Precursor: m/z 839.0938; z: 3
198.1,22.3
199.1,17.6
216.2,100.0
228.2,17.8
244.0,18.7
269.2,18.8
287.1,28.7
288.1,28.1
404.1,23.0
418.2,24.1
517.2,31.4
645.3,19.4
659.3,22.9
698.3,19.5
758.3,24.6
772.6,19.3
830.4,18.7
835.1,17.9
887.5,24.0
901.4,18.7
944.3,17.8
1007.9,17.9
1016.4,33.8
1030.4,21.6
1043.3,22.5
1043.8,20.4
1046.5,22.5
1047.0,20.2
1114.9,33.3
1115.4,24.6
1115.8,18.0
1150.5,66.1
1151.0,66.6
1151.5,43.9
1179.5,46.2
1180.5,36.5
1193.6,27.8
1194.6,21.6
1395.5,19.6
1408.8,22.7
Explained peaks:
198.1	b2-H2O
269.2	b3-H2O
287.1	b3
404.1	y4
517.2	y5
645.3	y6
698.3	y12++
758.3	y7
830.4	b8
887.5	y8
1007.9	y17++
1016.4	y9
1043.3	y18++
1114.9	y19++
1151.0	y20++
1179.5	y10
1180.5	y10 isotope
Peptide candidates:
* SKAE(me)AESLYQSKYEELQITAGR: 0.65
* SKAEAE(me)SLYQSKYEELQITAGR: 0.10
* SKAEAESLYQSKYE(me)ELQITAGR: 0.05
* SKAEAESLYQSKYEE(me)LQITAGR: 0.05
* anything else: 0.15
Localization is not certain.
Source protein: Keratin, type II cytoskeletal 1 (KRT1, P04264); Protein positions: 365-386; Measured neutral mass: 2514.260 Da

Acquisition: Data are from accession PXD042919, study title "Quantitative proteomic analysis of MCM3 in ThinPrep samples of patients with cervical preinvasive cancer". The specimen is from Homo sapiens. Sample conditions: material: cervical cytology cells (ThinPrep liquid-based sample); method: Orbitrap Fusion Lumos, DDA. Peptides were generated by digestion with trypsin. MS2 resolution: low (0.5 m/z tolerance).